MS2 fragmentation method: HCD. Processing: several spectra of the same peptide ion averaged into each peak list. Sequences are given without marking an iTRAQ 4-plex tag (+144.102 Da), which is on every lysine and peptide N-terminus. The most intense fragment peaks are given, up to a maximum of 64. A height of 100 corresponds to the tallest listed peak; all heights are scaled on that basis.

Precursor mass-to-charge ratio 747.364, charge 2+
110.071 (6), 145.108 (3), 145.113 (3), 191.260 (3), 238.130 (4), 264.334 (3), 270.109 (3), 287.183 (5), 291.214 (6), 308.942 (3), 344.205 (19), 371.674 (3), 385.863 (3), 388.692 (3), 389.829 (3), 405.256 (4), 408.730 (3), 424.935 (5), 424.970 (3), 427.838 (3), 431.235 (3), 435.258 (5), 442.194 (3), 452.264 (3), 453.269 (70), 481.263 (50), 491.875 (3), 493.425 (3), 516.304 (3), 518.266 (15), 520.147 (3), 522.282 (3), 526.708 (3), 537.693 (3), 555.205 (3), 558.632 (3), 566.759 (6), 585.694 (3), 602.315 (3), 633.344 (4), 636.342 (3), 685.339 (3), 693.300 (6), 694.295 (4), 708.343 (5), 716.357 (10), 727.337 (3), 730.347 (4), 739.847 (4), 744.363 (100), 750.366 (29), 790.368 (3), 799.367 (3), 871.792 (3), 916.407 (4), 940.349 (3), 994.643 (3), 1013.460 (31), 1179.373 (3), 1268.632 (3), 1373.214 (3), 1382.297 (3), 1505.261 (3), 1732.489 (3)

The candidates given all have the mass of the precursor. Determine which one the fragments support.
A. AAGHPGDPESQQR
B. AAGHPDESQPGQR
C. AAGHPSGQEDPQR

A. In terms of matched b and y ions, the counts are 9 for A, 5 for B and 5 for C.

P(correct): 0.99
Interpreted peaks:
431.235 y3
518.266 y4
744.363 y6
916.407 y8
1013.460 y9
287.183 b2
344.205 b3
481.263 b4
750.366 b7
727.337 y6-NH3
566.759 y10-H2O(2+)
453.269 a4
270.109 PGD internal
442.194 PESQ internal
110.071 imm. H
145.108 intact tag